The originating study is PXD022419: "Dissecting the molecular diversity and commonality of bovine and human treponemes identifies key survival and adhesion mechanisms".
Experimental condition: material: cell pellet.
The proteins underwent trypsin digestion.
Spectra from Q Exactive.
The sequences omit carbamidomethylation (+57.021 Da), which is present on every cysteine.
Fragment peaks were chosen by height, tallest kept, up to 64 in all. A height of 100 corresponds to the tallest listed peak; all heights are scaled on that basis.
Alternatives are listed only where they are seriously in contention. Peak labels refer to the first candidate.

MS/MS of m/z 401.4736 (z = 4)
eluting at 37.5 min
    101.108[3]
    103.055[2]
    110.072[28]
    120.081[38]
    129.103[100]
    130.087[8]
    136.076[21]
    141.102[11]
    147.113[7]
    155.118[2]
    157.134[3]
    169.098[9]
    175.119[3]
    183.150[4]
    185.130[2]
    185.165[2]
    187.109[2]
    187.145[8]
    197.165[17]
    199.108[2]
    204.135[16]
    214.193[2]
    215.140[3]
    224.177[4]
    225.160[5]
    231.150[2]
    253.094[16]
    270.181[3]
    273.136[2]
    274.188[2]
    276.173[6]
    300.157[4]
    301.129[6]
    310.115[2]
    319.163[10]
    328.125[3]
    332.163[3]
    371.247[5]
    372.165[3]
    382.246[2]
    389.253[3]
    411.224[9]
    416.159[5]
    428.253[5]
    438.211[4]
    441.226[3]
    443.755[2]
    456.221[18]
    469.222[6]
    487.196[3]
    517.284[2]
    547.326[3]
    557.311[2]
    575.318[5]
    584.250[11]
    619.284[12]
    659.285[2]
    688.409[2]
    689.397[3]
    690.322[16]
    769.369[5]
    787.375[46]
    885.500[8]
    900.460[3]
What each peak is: y1 (147.113), y2 (204.135), y3 (319.163), y4 (456.221), y5 (619.284), y6 (690.322), y7 (787.375), y8 (900.460), b4 (428.253), b5 (575.318), y1-H2O (129.103), y1-NH3 (130.087), y2-NH3 (187.109), y4-H2O (438.211), y7-H2O (769.369), b2-H2O (224.177), b2-NH3 (225.160), b4-NH3 (411.224), b5-H2O (557.311), a1 (101.108), a2 (214.193), a5 (547.326), int. PA-CO (141.102), int. IA-CO (157.134), int. PA (169.098), int. IA (185.130), int. HD (253.094), int. YH-CO (273.136), int. FK (276.173), int. IAD (300.157), int. YH (301.129), int. HDG (310.115), int. PAY (332.163), int. AYH (372.165), int. FKL (389.253), int. YHD (416.159), int. PAYH (469.222), int. AYHD (487.196), int. PAYHD (584.250), H immonium (110.072), F immonium (120.081), Y immonium (136.076)
Candidate sequences:
  KIADFKLPAYHDGK, confident, 99%
Mods: none; Theoretical neutral mass: 1601.8566 Da; Matched intensity: 85%; Bonds covered: 10 of 13; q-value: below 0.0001; Source protein: Alkyl hydroperoxide reductase C (ahpC, A0A0B7GXQ1); Position in protein: 10-23; Precursor neutral mass: 1601.865 Da; Order not fixed by the main ion series: K1-D4